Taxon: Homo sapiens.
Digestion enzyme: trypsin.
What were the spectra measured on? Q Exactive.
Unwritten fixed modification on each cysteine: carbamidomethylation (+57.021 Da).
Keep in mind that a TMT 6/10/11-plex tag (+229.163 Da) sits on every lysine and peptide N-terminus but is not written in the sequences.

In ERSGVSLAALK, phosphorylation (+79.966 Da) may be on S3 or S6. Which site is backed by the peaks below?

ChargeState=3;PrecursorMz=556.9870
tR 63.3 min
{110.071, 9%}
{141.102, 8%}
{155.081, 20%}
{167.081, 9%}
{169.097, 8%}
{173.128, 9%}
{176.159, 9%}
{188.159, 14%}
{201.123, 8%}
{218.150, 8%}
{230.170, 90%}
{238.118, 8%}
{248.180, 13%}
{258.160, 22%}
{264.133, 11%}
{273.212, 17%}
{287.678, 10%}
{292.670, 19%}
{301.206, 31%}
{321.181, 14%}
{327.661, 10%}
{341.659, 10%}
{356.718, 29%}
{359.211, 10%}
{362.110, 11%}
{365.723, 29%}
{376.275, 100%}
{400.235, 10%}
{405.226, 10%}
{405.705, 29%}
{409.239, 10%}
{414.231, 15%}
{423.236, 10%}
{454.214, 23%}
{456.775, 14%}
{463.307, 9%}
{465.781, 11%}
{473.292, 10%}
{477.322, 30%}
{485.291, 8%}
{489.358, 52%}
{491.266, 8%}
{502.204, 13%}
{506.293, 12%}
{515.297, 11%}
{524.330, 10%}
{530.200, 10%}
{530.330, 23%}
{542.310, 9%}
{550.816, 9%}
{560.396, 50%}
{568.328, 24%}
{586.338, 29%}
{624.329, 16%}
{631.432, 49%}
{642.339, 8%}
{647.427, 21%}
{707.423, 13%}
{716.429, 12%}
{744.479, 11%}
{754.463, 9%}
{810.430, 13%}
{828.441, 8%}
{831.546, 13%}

ERS[Phospho]GVSLAALK, modified at S3. On the basis of b3(2+) at 341.659 and y6 at 831.546, the site that fits is S3, not S6.

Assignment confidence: 0.99
Fragment ions: cleaved tag = 230.170, b2(2+) = 258.160, b3-98(2+) = 292.670, b4-98(2+) = 321.181, b3(2+) = 341.659, b1 = 359.211, y1 = 376.275, b6-98(2+) = 414.231, b6-18(2+) = 454.214, y2 = 489.358, b8-98(2+) = 506.293, p-98(3+) = 524.330, y3 = 560.396, y4 = 631.432, y6 = 831.546